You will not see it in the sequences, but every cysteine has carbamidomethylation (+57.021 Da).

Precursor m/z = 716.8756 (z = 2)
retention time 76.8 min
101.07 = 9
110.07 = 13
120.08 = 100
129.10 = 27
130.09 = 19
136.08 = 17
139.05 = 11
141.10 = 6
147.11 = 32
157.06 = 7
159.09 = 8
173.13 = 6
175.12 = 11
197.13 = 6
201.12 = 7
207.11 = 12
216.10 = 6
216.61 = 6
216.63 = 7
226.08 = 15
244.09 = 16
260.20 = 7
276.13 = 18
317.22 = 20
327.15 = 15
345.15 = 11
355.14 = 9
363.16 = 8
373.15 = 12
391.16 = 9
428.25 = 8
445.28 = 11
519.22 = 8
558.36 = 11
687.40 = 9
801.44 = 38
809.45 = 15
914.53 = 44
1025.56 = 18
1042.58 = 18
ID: [+42.0106]-GGSFQLNELQGLK (85%)
Mods: acetylation on the N-terminus
Calculated mass: 1431.7358 Da
Cleavages seen: 11 of 12
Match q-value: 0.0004
Taxon: Homo sapiens
Neutral mass: 1431.737 Da
Residues whose order the peaks leave open: G1-G2
Peak assignments:
mz,ion
147.11,y(1)
260.20,y(2)
317.22,y(3)
445.28,y(4)
558.36,y(5)
687.40,y(6)
801.44,y(7)
914.53,y(8)
1042.58,y(9)
157.06,b(2)
244.09,b(3)
391.16,b(4)
519.22,b(5)
129.10,y(1)-H2O
130.09,y(1)-NH3
428.25,y(4)-NH3
1025.56,y(9)-NH3
139.05,b(2)-H2O
226.08,b(3)-H2O
373.15,b(4)-H2O
216.10,a(3)
363.16,a(4)
276.13,FQ internal
101.07,Imm-Q
120.08,Imm-F

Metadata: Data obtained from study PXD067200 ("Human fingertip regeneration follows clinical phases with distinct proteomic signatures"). Sample organism: Homo sapiens. Sample details: material: wound fluid; clinical group: fingertip amputation wound; treatment: silicone finger cap. The digest was prepared with trypsin. What were the spectra measured on? Q Exactive HF.